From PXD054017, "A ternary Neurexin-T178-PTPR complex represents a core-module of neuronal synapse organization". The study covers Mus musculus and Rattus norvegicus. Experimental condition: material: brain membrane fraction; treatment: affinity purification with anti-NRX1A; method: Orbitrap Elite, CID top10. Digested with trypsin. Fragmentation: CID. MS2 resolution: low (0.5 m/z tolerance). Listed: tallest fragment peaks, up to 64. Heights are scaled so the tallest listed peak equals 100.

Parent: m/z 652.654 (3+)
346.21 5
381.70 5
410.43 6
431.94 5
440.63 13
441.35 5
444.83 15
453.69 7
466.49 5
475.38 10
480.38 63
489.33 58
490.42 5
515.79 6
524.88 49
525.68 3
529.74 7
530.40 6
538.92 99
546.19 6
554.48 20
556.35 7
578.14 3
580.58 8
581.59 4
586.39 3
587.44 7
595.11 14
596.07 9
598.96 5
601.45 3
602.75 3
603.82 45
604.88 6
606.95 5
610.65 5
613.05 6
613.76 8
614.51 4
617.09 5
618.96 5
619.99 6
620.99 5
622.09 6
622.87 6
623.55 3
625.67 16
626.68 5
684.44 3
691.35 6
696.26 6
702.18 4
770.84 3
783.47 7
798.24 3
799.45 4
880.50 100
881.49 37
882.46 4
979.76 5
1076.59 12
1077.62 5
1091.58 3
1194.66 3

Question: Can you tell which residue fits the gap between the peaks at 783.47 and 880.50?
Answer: The gap amounts to 97.03; the matching residue is proline (P) at residue mass 97.05.

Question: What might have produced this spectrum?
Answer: MREHHAGSAVPSTYAVSR (99%)

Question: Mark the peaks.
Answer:
y7+	783.47
y8+	880.50
y8++	440.63
y12+	1194.66
b4+	554.48
b5+	691.35
b5++	346.21
b6++	381.70
b9++	489.33
b10+	1076.59
b10++	538.92
b11++	587.44
b17+++	595.11
b8-H2O++	444.83
b9-H2O++	480.38
y8+ M+1	881.49
b10+ M+1	1077.62

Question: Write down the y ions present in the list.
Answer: y7, y8 and y12.